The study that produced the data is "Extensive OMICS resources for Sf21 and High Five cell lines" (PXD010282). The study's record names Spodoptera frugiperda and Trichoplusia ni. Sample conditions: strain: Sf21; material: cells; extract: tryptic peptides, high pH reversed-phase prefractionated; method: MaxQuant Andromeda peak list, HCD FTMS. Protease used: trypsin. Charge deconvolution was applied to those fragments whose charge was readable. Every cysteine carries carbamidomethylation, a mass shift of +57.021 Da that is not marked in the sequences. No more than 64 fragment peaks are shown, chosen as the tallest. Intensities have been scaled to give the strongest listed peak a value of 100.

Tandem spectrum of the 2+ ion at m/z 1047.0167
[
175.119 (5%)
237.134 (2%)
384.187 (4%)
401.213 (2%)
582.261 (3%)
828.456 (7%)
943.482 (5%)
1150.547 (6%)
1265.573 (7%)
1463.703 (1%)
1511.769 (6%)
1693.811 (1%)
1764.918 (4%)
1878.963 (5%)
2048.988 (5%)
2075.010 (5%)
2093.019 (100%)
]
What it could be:
1) (+27.99)-GENPRPGTVVDDVVTQPER (40%)
Neutral mass: 2092.019 Da
Ion assignments:
175.119 → y1+
384.187 → y3-NH3+
401.213 → y3+
582.261 → b5+
828.456 → y7+
943.482 → y8+
1150.547 → b11+
1265.573 → b12+
1463.703 → b14+
1511.769 → y14+
1764.918 → y16+
1878.963 → y17+
2093.019 → precursor+